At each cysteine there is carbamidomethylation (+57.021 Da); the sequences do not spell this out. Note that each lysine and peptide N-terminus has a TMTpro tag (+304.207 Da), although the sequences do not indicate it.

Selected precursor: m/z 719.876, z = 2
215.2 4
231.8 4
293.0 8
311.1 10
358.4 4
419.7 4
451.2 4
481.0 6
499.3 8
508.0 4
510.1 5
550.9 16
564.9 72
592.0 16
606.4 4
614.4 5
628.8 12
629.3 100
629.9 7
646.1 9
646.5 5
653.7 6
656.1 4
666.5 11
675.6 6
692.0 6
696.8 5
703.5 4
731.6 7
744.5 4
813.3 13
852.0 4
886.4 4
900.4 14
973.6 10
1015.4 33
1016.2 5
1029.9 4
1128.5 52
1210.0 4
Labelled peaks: 311.1 [y2], 886.4 [y7], 666.5 [b3], 813.3 [b4], 900.4 [b5], 1015.4 [b6], 1128.5 [b7], 293.0 [y2-H2O]
Candidate: TFIFSDLEY (prob. 99%)
Chemical formula: C63[13C]7H100N10[15N]2O20; Calculated mass: 1437.7352 Da; Matched intensity: 29%; Backbone bonds with an ion: 6 of 8; Specificity: one end was not made by the enzyme; Residues whose order the peaks leave open: T1-F2, E8-Y9

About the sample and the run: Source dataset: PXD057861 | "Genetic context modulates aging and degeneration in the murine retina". Material from Mus musculus was analysed. Conditions of this sample: material: retina; mixed conditions: nine mouse strains at 4, 12 and 18 months, both sexes, plus pooled carrier channel. Protein digestion was performed with trypsin. Fragmentation: CID; instrument: Orbitrap Eclipse. Low-resolution MS/MS; allow 0.5 m/z on fragment masses.